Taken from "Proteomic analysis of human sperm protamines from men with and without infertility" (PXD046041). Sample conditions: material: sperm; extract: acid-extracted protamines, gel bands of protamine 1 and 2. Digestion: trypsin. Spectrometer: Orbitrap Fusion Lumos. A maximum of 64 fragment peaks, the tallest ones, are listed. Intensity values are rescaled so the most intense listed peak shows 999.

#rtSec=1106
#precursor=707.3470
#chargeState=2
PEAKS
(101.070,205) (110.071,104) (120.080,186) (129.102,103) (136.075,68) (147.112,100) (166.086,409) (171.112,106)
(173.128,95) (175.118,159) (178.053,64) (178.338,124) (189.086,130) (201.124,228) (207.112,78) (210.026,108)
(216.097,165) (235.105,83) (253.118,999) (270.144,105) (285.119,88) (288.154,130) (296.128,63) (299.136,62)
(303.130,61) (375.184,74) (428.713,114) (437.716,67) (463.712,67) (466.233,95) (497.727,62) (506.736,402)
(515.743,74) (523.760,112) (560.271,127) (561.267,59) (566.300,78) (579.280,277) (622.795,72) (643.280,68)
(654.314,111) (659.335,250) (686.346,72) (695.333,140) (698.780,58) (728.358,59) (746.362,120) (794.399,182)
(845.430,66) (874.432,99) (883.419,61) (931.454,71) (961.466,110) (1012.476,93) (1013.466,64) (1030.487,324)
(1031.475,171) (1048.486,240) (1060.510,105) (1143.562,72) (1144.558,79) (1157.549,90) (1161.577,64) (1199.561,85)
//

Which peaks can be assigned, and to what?
166.086 y1 +F, 253.118 y2 +S, 189.086 b2 +ST, 560.271 b5 +QKD, 659.335 b6 +V, 746.362 b7 +S, 874.432 b8 +Q, 437.716 b8++, 961.466 b9 +S, 1048.486 b10 +S, 1161.577 b11 +I, 235.105 y2-H2O, 299.136 b3-H2O, 728.358 b7-H2O, 428.713 b8-H2O++, 1030.487 b10-H2O, 1031.475 b10-NH3, 515.743 b10-H2O++, 1143.562 b11-H2O, 1144.558 b11-NH3, 173.128 int. SI-CO, 201.124 int. SI, 216.097 int. SQ, 270.144 int. SSI-H2O, 285.119 int. SQS-H2O, 288.154 int. SSI, 303.130 int. SQS, 375.184 int. SSIS, 101.070 immonium Q, 120.080 immonium F

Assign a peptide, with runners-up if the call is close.
- STQKDVSQSSISF (99%)

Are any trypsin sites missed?
1: after K4.